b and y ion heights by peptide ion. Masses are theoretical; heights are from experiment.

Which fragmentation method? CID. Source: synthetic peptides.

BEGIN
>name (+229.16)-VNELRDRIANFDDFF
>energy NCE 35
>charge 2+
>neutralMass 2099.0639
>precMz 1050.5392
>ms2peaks
329.239 = 0.01 (b1) / 443.282 = 0.02 (b2) / 556.822 = 0.01 (b7^2) / 572.324 = 0.06 (b3) / 648.883 = 0.01 (b9^2)
685.408 = 0.03 (b4) / 705.904 = 0.04 (b10^2) / 764.881 = 0.03 (y12^2) / 779.439 = 0.07 (b11^2) / 836.952 = 0.54 (b12^2)
841.509 = 0.06 (b5) / 875.357 = 0.01 (y7) / 886.424 = 0.14 (y14^2) / 894.466 = 1.00 (b13^2) / 956.536 = 0.26 (b6)
968.000 = 0.27 (b14^2) / 1112.637 = 0.01 (b7) / 1144.542 = 0.18 (y9) / 1225.721 = 0.02 (b8) / 1259.569 = 0.03 (y10)
1528.754 = 0.01 (y12)
END

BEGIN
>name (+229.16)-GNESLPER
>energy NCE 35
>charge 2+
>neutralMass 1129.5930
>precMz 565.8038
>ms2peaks
175.119 = 0.16 (y1) / 287.192 = 0.04 (b1) / 304.162 = 0.06 (y2) / 365.690 = 0.05 (y6^2) / 401.214 = 0.27 (y3)
514.298 = 0.08 (y4) / 530.277 = 0.43 (b3) / 601.330 = 0.46 (y5) / 617.309 = 0.36 (b4) / 730.373 = 1.00 (y6)
827.446 = 0.10 (b6) / 844.416 = 0.04 (y7) / 956.489 = 0.56 (b7)
END

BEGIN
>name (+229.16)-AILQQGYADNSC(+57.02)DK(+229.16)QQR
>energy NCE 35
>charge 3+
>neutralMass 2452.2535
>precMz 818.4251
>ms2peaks
301.207 = 0.11 (b1) / 303.178 = 0.01 (y2) / 394.751 = 0.66 (y4^2) / 414.291 = 0.15 (b2) / 431.236 = 0.02 (y3)
452.264 = 0.02 (y5^2) / 527.375 = 0.13 (b3) / 532.279 = 0.02 (y6^2) / 575.795 = 0.05 (y7^2) / 632.817 = 1.00 (y8^2)
655.434 = 0.16 (b4) / 690.330 = 0.06 (y9^2) / 725.849 = 0.05 (y10^2) / 783.493 = 0.12 (b5) / 788.494 = 0.20 (y4)
807.381 = 0.06 (y11^2) / 835.891 = 0.09 (y12^2) / 840.514 = 0.11 (b6) / 899.921 = 0.04 (y13^2) / 903.521 = 0.02 (y5)
963.950 = 0.07 (y14^2) / 1003.577 = 0.10 (b7) / 1012.020 = 0.10 (b14^2) / 1020.492 = 0.23 (y15^2) / 1063.552 = 0.02 (y6)
1074.615 = 0.06 (b8) / 1076.049 = 0.06 (b15^2) / 1077.034 = 0.14 (y16^2) / 1140.078 = 0.14 (b16^2) / 1150.584 = 0.24 (y7)
1189.641 = 0.34 (b9) / 1264.627 = 0.06 (y8) / 1303.684 = 0.02 (b10) / 1379.653 = 0.02 (y9) / 1390.716 = 0.01 (b11)
1450.691 = 0.02 (y10) / 1665.774 = 0.11 (b13) / 1670.775 = 0.01 (y12)
END

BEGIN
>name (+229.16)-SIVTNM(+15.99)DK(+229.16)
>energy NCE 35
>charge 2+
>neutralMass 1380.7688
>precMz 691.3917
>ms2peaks
317.202 = 0.13 (b1) / 376.276 = 1.00 (y1) / 376.694 = 0.10 (y4^2) / 430.286 = 0.27 (b2) / 491.303 = 0.10 (y2)
529.355 = 0.40 (b3) / 630.402 = 0.13 (b4) / 638.338 = 0.10 (y3) / 744.445 = 0.07 (b5) / 752.381 = 0.10 (y4)
853.429 = 0.27 (y5) / 891.481 = 0.03 (b6) / 952.497 = 0.23 (y6) / 1006.508 = 0.67 (b7) / 1065.581 = 0.10 (y7)
END

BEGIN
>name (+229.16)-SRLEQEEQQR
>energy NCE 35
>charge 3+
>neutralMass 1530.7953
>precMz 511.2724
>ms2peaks
175.119 = 0.18 (y1) / 216.122 = 0.04 (y3^2) / 237.155 = 0.14 (b2^2) / 293.697 = 0.04 (b3^2) / 303.178 = 0.18 (y2)
317.202 = 0.04 (b1) / 345.164 = 0.18 (y5^2) / 358.219 = 0.57 (b4^2) / 409.194 = 0.04 (y6^2) / 422.248 = 0.24 (b5^2)
431.236 = 0.67 (y3) / 473.303 = 0.63 (b2) / 473.715 = 0.41 (y7^2) / 486.769 = 0.55 (b6^2) / 530.257 = 0.10 (y8^2)
551.291 = 0.43 (b7^2) / 560.279 = 0.41 (y4) / 586.387 = 0.02 (b3) / 608.307 = 0.04 (y9^2) / 615.320 = 0.86 (b8^2)
679.349 = 0.75 (b9^2) / 689.321 = 1.00 (y5) / 715.430 = 0.10 (b4) / 817.380 = 0.27 (y6) / 946.422 = 0.04 (y7)
1101.574 = 0.04 (b7) / 1229.632 = 0.02 (b8)
END